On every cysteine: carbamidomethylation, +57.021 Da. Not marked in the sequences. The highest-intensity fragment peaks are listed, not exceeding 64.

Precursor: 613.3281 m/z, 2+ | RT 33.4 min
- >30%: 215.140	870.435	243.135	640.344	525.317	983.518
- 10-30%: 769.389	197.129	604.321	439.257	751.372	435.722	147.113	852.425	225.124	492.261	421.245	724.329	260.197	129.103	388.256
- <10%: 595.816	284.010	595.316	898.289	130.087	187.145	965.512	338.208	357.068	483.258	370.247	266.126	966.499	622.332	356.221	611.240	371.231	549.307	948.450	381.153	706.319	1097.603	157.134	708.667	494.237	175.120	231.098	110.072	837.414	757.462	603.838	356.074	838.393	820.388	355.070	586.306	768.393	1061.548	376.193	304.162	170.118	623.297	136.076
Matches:
1. ELLTEN[+0.9840]HQLK (near certain, 99%)
Elemental formula: C53H88N14O19
Precursor mass error: +5.4 ppm
Explained intensity: 79%
Source protein: Optineurin (OPTN, Q96CV9)
Precursor neutral mass: 1224.642 Da
Residues the ladder does not order: E1-L2
Interpreted peaks:
H immonium 110.072
y1-H2O 129.103
y1-NH3 130.087
y1 147.113
a2 215.140
b2-H2O 225.124
internal TE 231.098
b2 243.135
y2 260.197
internal HQ 266.126
b3-H2O 338.208
b3 356.221
y3-H2O 370.247
y3-NH3 371.231
y6-H2O++ 376.193
internal N[+0.9840]HQ 381.153
y3 388.256
y7++ 435.722
b4-H2O 439.257
y8-H2O++ 483.258
y8++ 492.261
internal N[+0.9840]HQL 494.237
y4 525.317
b5 586.306
parent-H2O++ 604.321
y5 640.344
y6-H2O 751.372
y6 769.389
b7-H2O 820.388
b7 838.393
y7-H2O 852.425
y7 870.435
b8-H2O 948.450
y8-H2O 965.512
y8-NH3 966.499
y8 983.518

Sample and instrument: The sample was taken from Homo sapiens. Proteins were digested with trypsin. The method of fragmentation was HCD.